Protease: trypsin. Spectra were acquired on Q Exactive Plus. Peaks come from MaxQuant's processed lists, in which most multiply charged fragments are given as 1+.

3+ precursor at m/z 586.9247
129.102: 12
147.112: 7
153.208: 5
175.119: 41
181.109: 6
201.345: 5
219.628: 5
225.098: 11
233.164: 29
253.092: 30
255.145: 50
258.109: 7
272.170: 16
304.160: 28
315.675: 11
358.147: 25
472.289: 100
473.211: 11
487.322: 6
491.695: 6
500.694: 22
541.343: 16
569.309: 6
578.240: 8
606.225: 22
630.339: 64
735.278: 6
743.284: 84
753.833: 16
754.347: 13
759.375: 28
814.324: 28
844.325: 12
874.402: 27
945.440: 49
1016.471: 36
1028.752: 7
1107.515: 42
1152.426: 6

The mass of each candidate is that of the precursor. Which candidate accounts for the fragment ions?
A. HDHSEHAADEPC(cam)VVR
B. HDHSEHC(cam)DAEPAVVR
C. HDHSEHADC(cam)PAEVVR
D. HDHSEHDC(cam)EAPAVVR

The answer is A, HDHSEHAADEPC(cam)VVR.

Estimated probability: 99%
Peak annotations: 175.119 -> y_1 | 225.098 -> a_2 | 253.092 -> b_2 | 258.109 -> internal AAD | 315.675 -> y_5^2 | 473.211 -> y_8^2 | 491.695 -> b_9-H2O^2 | 500.694 -> b_9^2 | 606.225 -> b_5 | 630.339 -> y_5 | 743.284 -> b_6 | 753.833 -> y_13^2 | 759.375 -> y_6 | 814.324 -> b_7 | 874.402 -> y_7 | 945.440 -> y_8 | 1016.471 -> y_9